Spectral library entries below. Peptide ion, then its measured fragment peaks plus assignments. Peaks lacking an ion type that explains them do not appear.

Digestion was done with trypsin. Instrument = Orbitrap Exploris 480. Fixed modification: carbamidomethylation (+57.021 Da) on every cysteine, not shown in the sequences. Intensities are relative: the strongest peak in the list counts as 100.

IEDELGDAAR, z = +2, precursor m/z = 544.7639
143.117 20 int(LG-28)
158.092 17 y1-17
171.113 21 int(LG)
175.119 100 y1
215.138 64 a2
217.082 13 int(ED-28)
243.135 31 b2
245.076 14 int(ED)
317.193 19 y3
358.162 12 b3
489.242 44 y5
602.331 24 y6
731.373 30 y7
846.394 77 y8
975.428 41 y9
Est. probability: 99%

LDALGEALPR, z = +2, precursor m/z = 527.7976
175.118 90 y1
201.123 47 a2
229.117 70 b2
272.172 39 y2
300.155 47 b3
642.355 100 y6
755.439 35 y7
941.505 30 y9
Est. probability: 98%